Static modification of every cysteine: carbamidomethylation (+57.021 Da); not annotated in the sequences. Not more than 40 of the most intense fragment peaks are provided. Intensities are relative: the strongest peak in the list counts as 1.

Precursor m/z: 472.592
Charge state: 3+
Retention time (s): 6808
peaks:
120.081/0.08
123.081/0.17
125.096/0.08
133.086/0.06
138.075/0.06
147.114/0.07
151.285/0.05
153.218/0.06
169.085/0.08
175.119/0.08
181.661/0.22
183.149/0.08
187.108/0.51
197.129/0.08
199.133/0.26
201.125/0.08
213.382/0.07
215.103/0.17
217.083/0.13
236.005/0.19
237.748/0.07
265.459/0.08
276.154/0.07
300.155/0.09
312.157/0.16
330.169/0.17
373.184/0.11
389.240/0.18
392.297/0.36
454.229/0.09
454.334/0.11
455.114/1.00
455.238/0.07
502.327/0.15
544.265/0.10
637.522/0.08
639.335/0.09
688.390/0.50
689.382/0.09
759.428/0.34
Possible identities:
1) DVLDTLAGELLEK - 99%
Chemical formula: C62H106N14O23
Bond coverage: 8 of 12
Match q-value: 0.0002
Organism: Mycobacterium tuberculosis
Measured neutral mass: 1414.754 Da
Ion assignments: {"147.114": "y1", "187.108": "a2", "215.103": "b2", "276.154": "y2", "300.155": "internal-GEL", "312.157": "internal-LDT-H2O", "330.169": "internal-LDT", "389.240": "y3", "502.327": "y4", "544.265": "b5", "639.335": "b6-H2O", "688.390": "y6", "759.428": "y7"}

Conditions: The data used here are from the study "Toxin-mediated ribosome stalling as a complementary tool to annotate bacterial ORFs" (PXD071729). Species of origin: Mycobacterium tuberculosis H37Rv. The enzyme used for digestion was trypsin. For these measurements the instrument was Orbitrap Eclipse.